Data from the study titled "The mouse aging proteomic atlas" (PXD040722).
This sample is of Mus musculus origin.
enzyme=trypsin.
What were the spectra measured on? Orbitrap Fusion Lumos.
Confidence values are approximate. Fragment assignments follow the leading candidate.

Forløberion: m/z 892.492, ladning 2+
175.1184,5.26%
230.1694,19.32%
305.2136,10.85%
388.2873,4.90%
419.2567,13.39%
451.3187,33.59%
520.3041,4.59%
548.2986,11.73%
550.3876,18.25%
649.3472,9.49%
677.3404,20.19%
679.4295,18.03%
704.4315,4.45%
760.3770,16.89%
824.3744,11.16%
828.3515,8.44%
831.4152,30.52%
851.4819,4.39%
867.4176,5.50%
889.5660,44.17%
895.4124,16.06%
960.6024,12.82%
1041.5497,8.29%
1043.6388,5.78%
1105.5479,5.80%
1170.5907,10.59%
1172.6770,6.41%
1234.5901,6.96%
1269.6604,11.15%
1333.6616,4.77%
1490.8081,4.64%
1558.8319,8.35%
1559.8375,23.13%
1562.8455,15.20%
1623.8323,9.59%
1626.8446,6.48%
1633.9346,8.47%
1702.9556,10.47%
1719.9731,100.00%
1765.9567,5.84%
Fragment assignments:
y1+ +K(tmtpro) 451.3187
y2+ +V 550.3876
y3+ +E 679.4295
y5+ +PI 889.5660
y6+ +A 960.6024
b1+ +(tmtpro)-N 419.2567
b2+ +E 548.2986
b3+ +E 677.3404
b4+ +M(ox) 824.3744
b5+ +A 895.4124
b7+ +PI 1105.5479
b8+ +E 1234.5901
b9+ +V 1333.6616
y7-CH4SO+ 1043.6388
y8-CH4SO+ 1172.6770
b4-CH4SO+ 760.3770
b5-CH4SO+ 831.4152
b7-CH4SO+ 1041.5497
b8-CH4SO+ 1170.5907
b9-CH4SO+ 1269.6604
a2+ 520.3041
a3+ 649.3472
a5+ 867.4176
tag ion 305.2136
Rank 1: (tmtpro)-NEEM(ox)APIEVK(tmtpro)
Probability: 99%
Runners-up: none
Modified residues: a TMTpro tag on the N-terminus, oxidation on M4 and a TMTpro tag on K10
Cleavages seen: 8 of 9
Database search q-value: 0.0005
Source protein: 3-ketoacyl-CoA thiolase, mitochondrial (Acaa2, Q8BWT1)
Neutral mass: 1782.969 Da
Termini: one end was not made by the enzyme